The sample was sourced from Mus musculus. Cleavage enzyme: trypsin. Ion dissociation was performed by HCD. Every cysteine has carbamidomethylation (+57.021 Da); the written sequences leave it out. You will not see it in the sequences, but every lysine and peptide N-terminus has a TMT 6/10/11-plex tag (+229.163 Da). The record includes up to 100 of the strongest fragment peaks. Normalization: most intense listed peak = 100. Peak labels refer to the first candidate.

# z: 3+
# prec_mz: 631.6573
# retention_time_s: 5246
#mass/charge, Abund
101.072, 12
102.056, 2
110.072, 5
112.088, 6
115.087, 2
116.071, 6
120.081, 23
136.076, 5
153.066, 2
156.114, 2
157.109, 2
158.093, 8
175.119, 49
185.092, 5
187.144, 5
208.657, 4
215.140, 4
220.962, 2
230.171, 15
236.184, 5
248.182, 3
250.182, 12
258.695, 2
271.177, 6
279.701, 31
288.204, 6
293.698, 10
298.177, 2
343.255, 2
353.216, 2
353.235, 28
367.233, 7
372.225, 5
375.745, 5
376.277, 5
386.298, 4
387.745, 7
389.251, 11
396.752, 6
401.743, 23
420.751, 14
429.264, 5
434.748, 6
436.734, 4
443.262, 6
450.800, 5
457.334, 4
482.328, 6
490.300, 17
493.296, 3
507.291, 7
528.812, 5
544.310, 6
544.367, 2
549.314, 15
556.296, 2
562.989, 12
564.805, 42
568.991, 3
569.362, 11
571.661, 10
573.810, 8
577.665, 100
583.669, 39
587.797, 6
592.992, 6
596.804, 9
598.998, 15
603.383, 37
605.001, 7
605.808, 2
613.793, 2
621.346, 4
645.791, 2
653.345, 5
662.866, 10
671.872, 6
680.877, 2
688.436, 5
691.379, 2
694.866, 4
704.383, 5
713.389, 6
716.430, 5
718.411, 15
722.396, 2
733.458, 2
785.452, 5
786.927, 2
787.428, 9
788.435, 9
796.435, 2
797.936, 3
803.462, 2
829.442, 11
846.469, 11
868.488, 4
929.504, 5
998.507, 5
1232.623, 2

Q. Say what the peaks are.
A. 175.12 -> y1 | 603.38 -> y5 | 120.08 -> imm(F) | 401.74 -> b5-H3PO4++ | 490.30 -> y4 | 230.17 -> tag ion | 718.41 -> y6 | 599.00 -> p-H3PO4+++ | 250.18 -> b2++ | 101.07 -> imm(Q) | 846.47 -> y7 | 829.44 -> y7-NH3 | 569.36 -> b3-NH3 | 389.25 -> y3 | 293.70 -> b3++ | 596.80 -> b8-H3PO4++ | 158.09 -> y1-NH3 | 367.23 -> b4++ | 271.18 -> y2-NH3 | 112.09 -> imm(R-NH3) | 288.20 -> y2 | 482.33 -> b2-NH3 | 929.50 -> y8-CH4SO | 716.43 -> b4-NH3 | 653.35 -> b9-H3PO4++ | 372.23 -> y3-NH3 | 343.26 -> b1 | 733.46 -> b4 | 645.79 -> b8++ | 157.11 -> y1-H2O

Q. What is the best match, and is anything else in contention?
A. LRSFS(ph)M(ox)QDLTTIR
Probability: 99%

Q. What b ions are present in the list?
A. b1, b2, b3, b4 and b8.

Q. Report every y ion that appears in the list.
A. y1, y2, y3, y4, y5, y6 and y7.